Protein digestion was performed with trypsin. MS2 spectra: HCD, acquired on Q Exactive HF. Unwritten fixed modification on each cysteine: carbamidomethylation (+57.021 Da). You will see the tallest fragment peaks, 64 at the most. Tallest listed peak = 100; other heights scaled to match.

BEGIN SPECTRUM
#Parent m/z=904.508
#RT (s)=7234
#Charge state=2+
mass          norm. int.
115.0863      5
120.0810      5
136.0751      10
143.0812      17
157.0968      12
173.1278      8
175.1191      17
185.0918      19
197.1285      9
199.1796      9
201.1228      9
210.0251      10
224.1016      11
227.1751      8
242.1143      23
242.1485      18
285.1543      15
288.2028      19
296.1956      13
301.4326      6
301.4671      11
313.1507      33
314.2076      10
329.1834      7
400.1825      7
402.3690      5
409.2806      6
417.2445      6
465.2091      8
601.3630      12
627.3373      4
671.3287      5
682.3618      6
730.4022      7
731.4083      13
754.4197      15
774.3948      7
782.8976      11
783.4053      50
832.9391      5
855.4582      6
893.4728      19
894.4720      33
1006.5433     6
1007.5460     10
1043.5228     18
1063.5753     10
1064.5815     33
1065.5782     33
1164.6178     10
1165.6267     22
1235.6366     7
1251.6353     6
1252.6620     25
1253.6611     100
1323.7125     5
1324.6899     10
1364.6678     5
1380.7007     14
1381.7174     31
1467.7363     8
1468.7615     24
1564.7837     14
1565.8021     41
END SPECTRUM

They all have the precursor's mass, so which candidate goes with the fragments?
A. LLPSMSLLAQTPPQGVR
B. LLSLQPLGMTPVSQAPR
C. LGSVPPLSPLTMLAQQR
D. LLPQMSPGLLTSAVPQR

B
b and y ions with a match: 3 for A, 9 for B, 1 for C and 2 for D.

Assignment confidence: 99%
Fragment ions:
1253.66	y12
1381.72	y13
1043.52	y10
175.12	y1
754.42	y7
296.20	b3-H2O
314.21	b3
199.18	a2
227.18	b2
329.18	SLQ internal
855.46	y8
409.28	b4-H2O
682.36	y13-H2O++
627.34	y12++
Likely co-fragmented peptide: AAVPSGASTGIYEALELR (2+), giving b2 143.08, b3 242.15, y2 288.20, y3 417.24, y5 601.36, y7 893.47, y9 1063.58, y10 1164.62